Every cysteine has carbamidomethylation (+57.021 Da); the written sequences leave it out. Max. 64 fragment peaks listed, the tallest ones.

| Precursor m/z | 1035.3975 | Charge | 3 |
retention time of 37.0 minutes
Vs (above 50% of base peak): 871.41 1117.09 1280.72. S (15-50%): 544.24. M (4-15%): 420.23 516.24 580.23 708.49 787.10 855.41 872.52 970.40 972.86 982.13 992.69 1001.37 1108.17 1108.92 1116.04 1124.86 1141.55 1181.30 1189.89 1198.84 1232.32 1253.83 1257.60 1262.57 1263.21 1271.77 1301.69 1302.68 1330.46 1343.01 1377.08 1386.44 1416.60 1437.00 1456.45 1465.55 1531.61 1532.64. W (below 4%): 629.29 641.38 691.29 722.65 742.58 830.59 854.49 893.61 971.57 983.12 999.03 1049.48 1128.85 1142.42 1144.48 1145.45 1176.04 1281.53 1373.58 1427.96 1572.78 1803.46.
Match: RQCVPTEPCEDAEDDCGN(deam)DFQCSTGR
P(correct): 25%
Other possibilities: RQCVPTEPCEDAEDDCGNDFQCSTGR at M+1 (confidence 5%)
Precursor neutral mass: 3103.171 Da
Peak annotations, taking the likeliest candidate: 420.23 y4 | 580.23 y5 | 708.49 y6 | 855.41 y7 | 970.40 y8 | 1280.72 y22++ | 1330.46 y23++ | 544.24 b4 | 641.38 b5 | 871.41 b7 | 1257.60 b10 | 629.29 b10++ | 1572.78 b13 | 982.13 b16++ | 1198.84 b20++ | 1263.21 b21++ | 1343.01 b22++ | 1386.44 b23++ | 1437.00 b24++ | 691.29 y6-NH3 | 972.86 b16-H2O++ | 1001.37 b17-H2O++ | 1189.89 b20-H2O++ | 1253.83 b21-H2O++ | 516.24 a4 | 1117.09 y19++ or b19-NH3++ | 872.52 b7 M+1 | 971.57 y8 M+1

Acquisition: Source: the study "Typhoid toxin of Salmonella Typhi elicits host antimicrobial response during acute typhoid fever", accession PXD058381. The specimen is from Homo sapiens. Experimental condition: material: blood plasma, immunodepleted of 14 abundant proteins. enzyme=trypsin. The instrument in this experiment was LTQ Orbitrap Elite; ions were fragmented by CID. Fragment m/z values are accurate only to about 0.5.